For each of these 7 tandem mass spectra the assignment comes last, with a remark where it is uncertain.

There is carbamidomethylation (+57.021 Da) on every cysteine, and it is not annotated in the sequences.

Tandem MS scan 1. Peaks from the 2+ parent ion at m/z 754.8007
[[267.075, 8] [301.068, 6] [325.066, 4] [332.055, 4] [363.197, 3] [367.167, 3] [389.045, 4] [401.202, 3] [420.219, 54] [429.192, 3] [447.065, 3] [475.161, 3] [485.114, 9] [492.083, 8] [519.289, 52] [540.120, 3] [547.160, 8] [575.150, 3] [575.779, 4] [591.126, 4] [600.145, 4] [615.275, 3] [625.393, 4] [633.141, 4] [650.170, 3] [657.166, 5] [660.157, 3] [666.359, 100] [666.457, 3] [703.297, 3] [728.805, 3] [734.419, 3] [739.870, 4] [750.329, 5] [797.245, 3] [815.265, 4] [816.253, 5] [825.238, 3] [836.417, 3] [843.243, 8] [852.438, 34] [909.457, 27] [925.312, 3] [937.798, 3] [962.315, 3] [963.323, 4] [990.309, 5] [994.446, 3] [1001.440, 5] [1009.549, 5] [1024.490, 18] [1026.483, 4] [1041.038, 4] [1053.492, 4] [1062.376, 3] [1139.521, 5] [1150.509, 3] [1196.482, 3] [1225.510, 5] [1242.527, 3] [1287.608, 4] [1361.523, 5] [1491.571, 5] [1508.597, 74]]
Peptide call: FCCQSCINEYK
Assignment confidence: 0.60
Explained peaks:
[[267.075, 8][none] [301.068, 6][none] [325.066, 4][none] [332.055, 4][none] [363.197, 3][none] [367.167, 3][none] [389.045, 4][none] [401.202, 3][none] [420.219, 54][none] [429.192, 3][none] [447.065, 3][none] [475.161, 3][none] [485.114, 9][none] [492.083, 8][none] [519.289, 52][none] [540.120, 3][none] [547.160, 8][none] [575.150, 3][none] [575.779, 4][none] [591.126, 4][none] [600.145, 4][none] [615.275, 3][none] [625.393, 4][none] [633.141, 4][none] [650.170, 3][none] [657.166, 5][none] [660.157, 3][none] [666.359, 100][y5] [666.457, 3][none] [703.297, 3][none] [728.805, 3][none] [734.419, 3][none] [739.870, 4][none] [750.329, 5][none] [797.245, 3][none] [815.265, 4][a6] [816.253, 5][none] [825.238, 3][b6-H2O] [836.417, 3][none] [843.243, 8][b6] [852.438, 34][none] [909.457, 27][none] [925.312, 3][none] [937.798, 3][none] [962.315, 3][none] [963.323, 4][none] [990.309, 5][none] [994.446, 3][none] [1001.440, 5][none] [1009.549, 5][none] [1024.490, 18][none] [1026.483, 4][none] [1041.038, 4][none] [1053.492, 4][none] [1062.376, 3][none] [1139.521, 5][none] [1150.509, 3][none] [1196.482, 3][none] [1225.510, 5][none] [1242.527, 3][none] [1287.608, 4][none] [1361.523, 5][y10] [1491.571, 5][none] [1508.597, 74][p]]

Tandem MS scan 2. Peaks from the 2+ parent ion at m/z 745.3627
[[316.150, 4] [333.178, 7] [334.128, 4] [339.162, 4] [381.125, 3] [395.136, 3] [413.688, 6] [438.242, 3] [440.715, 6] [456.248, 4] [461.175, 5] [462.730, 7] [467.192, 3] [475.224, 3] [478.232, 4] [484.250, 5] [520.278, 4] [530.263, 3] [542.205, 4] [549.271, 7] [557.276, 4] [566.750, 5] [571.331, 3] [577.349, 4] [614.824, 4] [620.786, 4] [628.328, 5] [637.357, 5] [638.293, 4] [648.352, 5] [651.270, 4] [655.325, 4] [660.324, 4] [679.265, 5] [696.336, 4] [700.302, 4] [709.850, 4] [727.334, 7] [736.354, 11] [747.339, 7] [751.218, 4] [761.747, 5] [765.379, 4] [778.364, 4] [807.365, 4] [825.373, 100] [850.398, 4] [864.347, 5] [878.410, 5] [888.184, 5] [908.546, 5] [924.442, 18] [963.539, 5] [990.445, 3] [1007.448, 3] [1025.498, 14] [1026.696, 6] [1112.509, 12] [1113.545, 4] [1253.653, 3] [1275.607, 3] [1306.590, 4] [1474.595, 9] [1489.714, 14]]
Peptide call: TLYSTVPEDAEHK
Assignment confidence: 0.99
Calculated monoisotopic mass: 1488.7096 Da | Share of listed intensity explained: 47% | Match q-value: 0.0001
Explained peaks:
[[316.150, 4][none] [333.178, 7][none] [334.128, 4][none] [339.162, 4][none] [381.125, 3][none] [395.136, 3][none] [413.688, 6][none] [438.242, 3][none] [440.715, 6][none] [456.248, 4][none] [461.175, 5][none] [462.730, 7][y8^2] [467.192, 3][none] [475.224, 3][none] [478.232, 4][none] [484.250, 5][y4] [520.278, 4][none] [530.263, 3][none] [542.205, 4][PEDAE internal] [549.271, 7][none] [557.276, 4][none] [566.750, 5][none] [571.331, 3][none] [577.349, 4][none] [614.824, 4][none] [620.786, 4][none] [628.328, 5][none] [637.357, 5][none] [638.293, 4][y11^2] [648.352, 5][none] [651.270, 4][none] [655.325, 4][none] [660.324, 4][none] [679.265, 5][PEDAEH internal] [696.336, 4][none] [700.302, 4][none] [709.850, 4][none] [727.334, 7][none] [736.354, 11][p-H2O^2] [747.339, 7][none] [751.218, 4][none] [761.747, 5][none] [765.379, 4][none] [778.364, 4][none] [807.365, 4][y7-H2O] [825.373, 100][y7] [850.398, 4][none] [864.347, 5][none] [878.410, 5][none] [888.184, 5][none] [908.546, 5][none] [924.442, 18][y8] [963.539, 5][none] [990.445, 3][none] [1007.448, 3][none] [1025.498, 14][y9] [1026.696, 6][none] [1112.509, 12][y10] [1113.545, 4][none] [1253.653, 3][none] [1275.607, 3][y11] [1306.590, 4][none] [1474.595, 9][none] [1489.714, 14][p]]

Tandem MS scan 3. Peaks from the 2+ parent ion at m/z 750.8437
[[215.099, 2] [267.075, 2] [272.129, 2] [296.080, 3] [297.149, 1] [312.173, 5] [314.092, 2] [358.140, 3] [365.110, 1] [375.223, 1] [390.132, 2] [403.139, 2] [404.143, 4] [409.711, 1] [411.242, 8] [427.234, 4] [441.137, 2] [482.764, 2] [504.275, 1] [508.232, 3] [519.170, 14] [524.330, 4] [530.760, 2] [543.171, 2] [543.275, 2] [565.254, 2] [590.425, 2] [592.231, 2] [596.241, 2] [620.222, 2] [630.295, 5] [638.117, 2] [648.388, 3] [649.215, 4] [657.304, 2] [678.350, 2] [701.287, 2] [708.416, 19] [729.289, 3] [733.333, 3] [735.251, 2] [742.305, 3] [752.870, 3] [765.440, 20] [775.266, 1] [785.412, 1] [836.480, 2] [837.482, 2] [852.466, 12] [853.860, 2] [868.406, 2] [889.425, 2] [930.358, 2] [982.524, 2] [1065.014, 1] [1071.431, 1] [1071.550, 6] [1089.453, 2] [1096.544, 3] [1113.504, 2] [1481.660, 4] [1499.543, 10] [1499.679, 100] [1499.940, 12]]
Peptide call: MESGDEAAIERHR
Assignment confidence: 0.90
Calculated monoisotopic mass: 1499.6787 Da | Share of listed intensity explained: 7% | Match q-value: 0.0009
Explained peaks:
[[215.099, 2][none] [267.075, 2][none] [272.129, 2][none] [296.080, 3][none] [297.149, 1][none] [312.173, 5][y2] [314.092, 2][none] [358.140, 3][none] [365.110, 1][none] [375.223, 1][none] [390.132, 2][none] [403.139, 2][none] [404.143, 4][none] [409.711, 1][none] [411.242, 8][none] [427.234, 4][none] [441.137, 2][none] [482.764, 2][none] [504.275, 1][none] [508.232, 3][none] [519.170, 14][none] [524.330, 4][none] [530.760, 2][none] [543.171, 2][none] [543.275, 2][none] [565.254, 2][none] [590.425, 2][none] [592.231, 2][none] [596.241, 2][none] [620.222, 2][none] [630.295, 5][none] [638.117, 2][none] [648.388, 3][none] [649.215, 4][b6] [657.304, 2][none] [678.350, 2][none] [701.287, 2][none] [708.416, 19][none] [729.289, 3][none] [733.333, 3][none] [735.251, 2][none] [742.305, 3][none] [752.870, 3][none] [765.440, 20][none] [775.266, 1][none] [785.412, 1][none] [836.480, 2][none] [837.482, 2][none] [852.466, 12][y7] [853.860, 2][none] [868.406, 2][none] [889.425, 2][none] [930.358, 2][none] [982.524, 2][none] [1065.014, 1][none] [1071.431, 1][none] [1071.550, 6][none] [1089.453, 2][none] [1096.544, 3][y9] [1113.504, 2][none] [1481.660, 4][none] [1499.543, 10][none] [1499.679, 100][none] [1499.940, 12][none]]

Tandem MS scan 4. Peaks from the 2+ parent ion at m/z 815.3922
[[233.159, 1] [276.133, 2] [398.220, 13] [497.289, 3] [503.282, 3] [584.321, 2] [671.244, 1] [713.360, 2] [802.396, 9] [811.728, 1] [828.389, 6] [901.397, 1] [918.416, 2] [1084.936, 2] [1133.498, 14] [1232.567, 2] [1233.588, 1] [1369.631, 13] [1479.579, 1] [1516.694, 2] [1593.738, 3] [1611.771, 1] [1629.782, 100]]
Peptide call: LFHVSEDPSDLNEK
Assignment confidence: 0.99
Calculated monoisotopic mass: 1628.7682 Da | Share of listed intensity explained: 91% | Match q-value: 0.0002
Explained peaks:
[[233.159, 1][none] [276.133, 2][none] [398.220, 13][b3] [497.289, 3][b4] [503.282, 3][y4] [584.321, 2][b5] [671.244, 1][none] [713.360, 2][b6] [802.396, 9][y7] [811.728, 1][none] [828.389, 6][b7] [901.397, 1][none] [918.416, 2][none] [1084.936, 2][none] [1133.498, 14][y10] [1232.567, 2][y11] [1233.588, 1][none] [1369.631, 13][y12] [1479.579, 1][none] [1516.694, 2][y13] [1593.738, 3][none] [1611.771, 1][none] [1629.782, 100][p]]

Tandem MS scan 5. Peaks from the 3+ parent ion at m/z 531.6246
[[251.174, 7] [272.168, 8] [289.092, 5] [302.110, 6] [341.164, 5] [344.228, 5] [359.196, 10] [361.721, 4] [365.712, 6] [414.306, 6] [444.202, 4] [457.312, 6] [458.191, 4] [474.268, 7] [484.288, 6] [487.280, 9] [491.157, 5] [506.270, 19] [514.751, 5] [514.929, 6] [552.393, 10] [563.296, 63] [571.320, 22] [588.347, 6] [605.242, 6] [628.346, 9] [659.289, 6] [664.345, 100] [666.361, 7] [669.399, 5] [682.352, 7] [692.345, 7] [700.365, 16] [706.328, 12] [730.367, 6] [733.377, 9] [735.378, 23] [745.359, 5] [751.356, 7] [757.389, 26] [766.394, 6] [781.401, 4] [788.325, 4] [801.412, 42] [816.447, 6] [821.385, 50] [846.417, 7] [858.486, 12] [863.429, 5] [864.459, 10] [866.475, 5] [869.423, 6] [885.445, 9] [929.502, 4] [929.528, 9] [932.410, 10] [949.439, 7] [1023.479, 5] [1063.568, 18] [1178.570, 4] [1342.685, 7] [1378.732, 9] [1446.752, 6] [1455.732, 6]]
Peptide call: KSKLICQATGFSPR
Assignment confidence: 0.99
Calculated monoisotopic mass: 1591.8504 Da | Share of listed intensity explained: 39% | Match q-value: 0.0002
Explained peaks:
[[251.174, 7][none] [272.168, 8][y2] [289.092, 5][none] [302.110, 6][none] [341.164, 5][none] [344.228, 5][b3] [359.196, 10][none] [361.721, 4][none] [365.712, 6][b6^2] [414.306, 6][none] [444.202, 4][none] [457.312, 6][b4] [458.191, 4][none] [474.268, 7][none] [484.288, 6][none] [487.280, 9][none] [491.157, 5][none] [506.270, 19][y4] [514.751, 5][none] [514.929, 6][none] [552.393, 10][b5-H2O] [563.296, 63][y5] [571.320, 22][none] [588.347, 6][none] [605.242, 6][none] [628.346, 9][none] [659.289, 6][none] [664.345, 100][y6] [666.361, 7][none] [669.399, 5][none] [682.352, 7][none] [692.345, 7][none] [700.365, 16][none] [706.328, 12][none] [730.367, 6][none] [733.377, 9][none] [735.378, 23][y7] [745.359, 5][none] [751.356, 7][none] [757.389, 26][none] [766.394, 6][none] [781.401, 4][none] [788.325, 4][none] [801.412, 42][none] [816.447, 6][none] [821.385, 50][none] [846.417, 7][y8-NH3] [858.486, 12][b7] [863.429, 5][y8] [864.459, 10][none] [866.475, 5][none] [869.423, 6][none] [885.445, 9][none] [929.502, 4][none] [929.528, 9][b8] [932.410, 10][none] [949.439, 7][none] [1023.479, 5][y9] [1063.568, 18][none] [1178.570, 4][none] [1342.685, 7][none] [1378.732, 9][none] [1446.752, 6][y13-H2O] [1455.732, 6][none]]

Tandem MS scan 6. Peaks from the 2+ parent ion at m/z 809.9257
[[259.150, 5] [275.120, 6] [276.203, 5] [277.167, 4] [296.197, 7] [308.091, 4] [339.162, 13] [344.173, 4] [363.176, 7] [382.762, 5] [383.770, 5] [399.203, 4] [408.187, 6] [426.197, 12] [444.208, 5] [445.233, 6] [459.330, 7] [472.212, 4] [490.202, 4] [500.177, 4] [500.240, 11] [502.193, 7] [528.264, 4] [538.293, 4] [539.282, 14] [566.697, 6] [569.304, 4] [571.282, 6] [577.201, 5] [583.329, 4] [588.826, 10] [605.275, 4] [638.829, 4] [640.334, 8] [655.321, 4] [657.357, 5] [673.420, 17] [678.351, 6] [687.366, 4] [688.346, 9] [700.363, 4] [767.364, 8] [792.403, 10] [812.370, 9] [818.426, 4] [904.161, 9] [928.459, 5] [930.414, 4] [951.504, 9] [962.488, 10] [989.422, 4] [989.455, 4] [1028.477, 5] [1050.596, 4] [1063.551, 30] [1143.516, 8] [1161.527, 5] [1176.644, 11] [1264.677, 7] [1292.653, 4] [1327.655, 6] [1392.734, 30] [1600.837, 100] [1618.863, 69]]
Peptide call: QVVDGGIIHHISGMR
Assignment confidence: 0.60
Could also be: IPGIFELGISSQSDR, probability 0.05
Different peptides fit this precursor.
Explained peaks (best match):
[[259.150, 5][none] [275.120, 6][none] [276.203, 5][none] [277.167, 4][none] [296.197, 7][none] [308.091, 4][none] [339.162, 13][none] [344.173, 4][none] [363.176, 7][y3] [382.762, 5][none] [383.770, 5][none] [399.203, 4][none] [408.187, 6][none] [426.197, 12][none] [444.208, 5][none] [445.233, 6][none] [459.330, 7][none] [472.212, 4][none] [490.202, 4][none] [500.177, 4][none] [500.240, 11][none] [502.193, 7][none] [528.264, 4][none] [538.293, 4][none] [539.282, 14][none] [566.697, 6][none] [569.304, 4][none] [571.282, 6][none] [577.201, 5][none] [583.329, 4][none] [588.826, 10][none] [605.275, 4][none] [638.829, 4][none] [640.334, 8][none] [655.321, 4][none] [657.357, 5][b13^2] [673.420, 17][none] [678.351, 6][none] [687.366, 4][y13-H2O^2] [688.346, 9][none] [700.363, 4][y6] [767.364, 8][none] [792.403, 10][none] [812.370, 9][none] [818.426, 4][none] [904.161, 9][none] [928.459, 5][none] [930.414, 4][none] [951.504, 9][none] [962.488, 10][none] [989.422, 4][none] [989.455, 4][none] [1028.477, 5][none] [1050.596, 4][none] [1063.551, 30][none] [1143.516, 8][none] [1161.527, 5][none] [1176.644, 11][none] [1264.677, 7][none] [1292.653, 4][y12] [1327.655, 6][none] [1392.734, 30][none] [1600.837, 100][none] [1618.863, 69][none]]

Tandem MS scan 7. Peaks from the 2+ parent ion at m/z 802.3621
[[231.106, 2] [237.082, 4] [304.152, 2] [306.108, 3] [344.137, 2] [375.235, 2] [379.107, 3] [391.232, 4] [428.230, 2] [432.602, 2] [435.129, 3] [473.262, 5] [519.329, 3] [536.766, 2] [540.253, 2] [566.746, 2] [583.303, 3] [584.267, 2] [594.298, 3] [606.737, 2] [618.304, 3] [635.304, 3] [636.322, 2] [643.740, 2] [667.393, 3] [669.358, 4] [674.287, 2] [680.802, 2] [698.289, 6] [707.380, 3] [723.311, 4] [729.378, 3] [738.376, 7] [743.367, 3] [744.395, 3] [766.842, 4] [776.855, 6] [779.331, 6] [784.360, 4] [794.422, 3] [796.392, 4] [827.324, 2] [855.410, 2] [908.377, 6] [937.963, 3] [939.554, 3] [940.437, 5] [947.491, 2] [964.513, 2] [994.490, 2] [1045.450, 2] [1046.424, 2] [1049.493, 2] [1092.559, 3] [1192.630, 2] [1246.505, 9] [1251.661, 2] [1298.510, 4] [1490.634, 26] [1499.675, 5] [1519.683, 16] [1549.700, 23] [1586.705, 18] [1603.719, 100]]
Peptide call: IPFNSHEGGCGAAMR
Assignment confidence: 0.90
Calculated monoisotopic mass: 1602.7031 Da | Share of listed intensity explained: 41% | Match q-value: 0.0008
Explained peaks:
[[231.106, 2][none] [237.082, 4][none] [304.152, 2][none] [306.108, 3][none] [344.137, 2][none] [375.235, 2][none] [379.107, 3][none] [391.232, 4][none] [428.230, 2][none] [432.602, 2][none] [435.129, 3][none] [473.262, 5][none] [519.329, 3][none] [536.766, 2][none] [540.253, 2][none] [566.746, 2][y11^2] [583.303, 3][none] [584.267, 2][none] [594.298, 3][none] [606.737, 2][none] [618.304, 3][none] [635.304, 3][none] [636.322, 2][none] [643.740, 2][none] [667.393, 3][none] [669.358, 4][none] [674.287, 2][none] [680.802, 2][none] [698.289, 6][none] [707.380, 3][none] [723.311, 4][none] [729.378, 3][none] [738.376, 7][none] [743.367, 3][none] [744.395, 3][none] [766.842, 4][none] [776.855, 6][none] [779.331, 6][y8] [784.360, 4][none] [794.422, 3][none] [796.392, 4][none] [827.324, 2][none] [855.410, 2][none] [908.377, 6][y9] [937.963, 3][none] [939.554, 3][none] [940.437, 5][none] [947.491, 2][none] [964.513, 2][none] [994.490, 2][none] [1045.450, 2][y10] [1046.424, 2][none] [1049.493, 2][none] [1092.559, 3][none] [1192.630, 2][none] [1246.505, 9][y12] [1251.661, 2][none] [1298.510, 4][none] [1490.634, 26][y14] [1499.675, 5][none] [1519.683, 16][none] [1549.700, 23][none] [1586.705, 18][none] [1603.719, 100][p]]

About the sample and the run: Species: Homo sapiens. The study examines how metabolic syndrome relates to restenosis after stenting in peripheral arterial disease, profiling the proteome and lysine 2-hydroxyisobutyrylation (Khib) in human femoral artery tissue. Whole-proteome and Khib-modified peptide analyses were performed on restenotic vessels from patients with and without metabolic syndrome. Protease used: trypsin. Tandem mass spectra were obtained on timsTOF Pro. Fragments with a clear isotope pattern were recalculated as singly charged ions.